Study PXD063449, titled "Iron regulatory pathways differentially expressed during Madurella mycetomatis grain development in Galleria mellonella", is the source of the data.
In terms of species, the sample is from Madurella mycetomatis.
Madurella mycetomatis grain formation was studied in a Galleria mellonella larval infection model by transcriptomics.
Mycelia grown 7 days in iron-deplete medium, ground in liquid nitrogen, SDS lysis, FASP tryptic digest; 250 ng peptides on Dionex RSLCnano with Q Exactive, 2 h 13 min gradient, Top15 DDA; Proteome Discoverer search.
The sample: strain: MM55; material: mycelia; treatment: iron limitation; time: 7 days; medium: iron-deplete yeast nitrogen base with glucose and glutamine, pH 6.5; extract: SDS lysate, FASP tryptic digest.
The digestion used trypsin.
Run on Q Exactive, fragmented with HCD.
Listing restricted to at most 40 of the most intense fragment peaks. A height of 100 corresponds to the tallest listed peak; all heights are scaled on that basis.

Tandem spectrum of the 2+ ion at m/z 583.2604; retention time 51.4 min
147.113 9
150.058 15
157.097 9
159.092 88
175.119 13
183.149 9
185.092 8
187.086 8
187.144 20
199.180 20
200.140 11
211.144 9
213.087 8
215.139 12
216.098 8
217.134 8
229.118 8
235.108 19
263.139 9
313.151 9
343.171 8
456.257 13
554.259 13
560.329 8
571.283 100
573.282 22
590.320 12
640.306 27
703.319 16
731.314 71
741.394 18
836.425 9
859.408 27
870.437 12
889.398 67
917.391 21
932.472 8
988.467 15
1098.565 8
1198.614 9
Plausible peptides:
1. RGEIDC[+57.0215]WVM [99%]
Modified residues: carbamidomethylation on C6
Chemical formula: C49H76N14O15S2
Precursor mass error: +0.6 ppm
Intensity explained: 54%
Backbone bonds with an ion: 6 of 8
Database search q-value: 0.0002
From protein: Protein arg-6, mitochondrial (MMYC01_207292, A0A175VYM0)
Observed mass: 1164.506 Da
Specificity: one end was not made by the enzyme
Explained peaks:
| m/z | ion |
|---|---|
| 571.28 | b5 |
| 159.09 | immonium W |
| 731.31 | b6 |
| 889.40 | a7 |
| 917.39 | b7 |
| 703.32 | a6 |
| 150.06 | y1 |
| 456.26 | b4 |
| 554.26 | b5-NH3 |
| 343.17 | b3 |
| 229.12 | ID internal |